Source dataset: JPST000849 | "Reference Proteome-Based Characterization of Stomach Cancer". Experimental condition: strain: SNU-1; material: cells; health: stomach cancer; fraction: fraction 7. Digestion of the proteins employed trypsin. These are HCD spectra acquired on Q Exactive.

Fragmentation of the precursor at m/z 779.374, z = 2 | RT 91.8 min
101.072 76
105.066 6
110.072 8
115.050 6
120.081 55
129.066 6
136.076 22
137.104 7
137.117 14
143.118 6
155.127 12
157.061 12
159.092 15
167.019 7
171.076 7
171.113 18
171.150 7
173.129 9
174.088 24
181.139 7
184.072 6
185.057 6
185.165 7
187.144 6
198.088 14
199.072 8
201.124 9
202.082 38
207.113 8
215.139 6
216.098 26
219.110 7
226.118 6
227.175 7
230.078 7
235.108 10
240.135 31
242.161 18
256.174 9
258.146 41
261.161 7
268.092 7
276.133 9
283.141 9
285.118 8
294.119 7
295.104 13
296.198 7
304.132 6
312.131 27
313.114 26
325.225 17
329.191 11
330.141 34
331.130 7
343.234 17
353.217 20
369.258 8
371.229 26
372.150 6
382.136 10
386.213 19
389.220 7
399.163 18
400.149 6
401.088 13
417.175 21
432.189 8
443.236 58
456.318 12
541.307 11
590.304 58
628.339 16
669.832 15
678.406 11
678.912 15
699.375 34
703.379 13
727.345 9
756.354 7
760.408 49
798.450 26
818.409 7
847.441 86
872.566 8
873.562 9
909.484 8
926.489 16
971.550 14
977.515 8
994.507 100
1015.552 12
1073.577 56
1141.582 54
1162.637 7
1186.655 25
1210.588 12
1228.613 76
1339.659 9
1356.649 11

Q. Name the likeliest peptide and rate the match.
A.
1) NSQSFFSGLFGGSSK(+8.01) [very strong, 99%]

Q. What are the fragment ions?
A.
994.507 y10
847.441 y9
101.072 immonium Q
1228.613 y12
590.304 y6
443.236 y5
120.081 immonium F
1141.582 y11
760.408 y8
258.146 internal SGL
202.082 b2
330.141 b3
240.135 internal SGL-H2O
312.131 b3-H2O
216.098 internal SQ
313.114 b3-NH3
174.088 a2
417.175 b4
386.213 y4
242.161 y2
399.163 b4-H2O
171.113 internal GL
669.832 y13-H2O++
137.117 y1-H2O
198.088 internal SQ-H2O
703.379 y7
155.127 y1
1210.588 y12-H2O
329.191 y3
235.108 internal SF
207.113 internal SF-CO
261.161 internal LF
184.072 b2-H2O
185.057 b2-NH3
400.149 b4-NH3
115.050 internal GG
143.118 internal GL-CO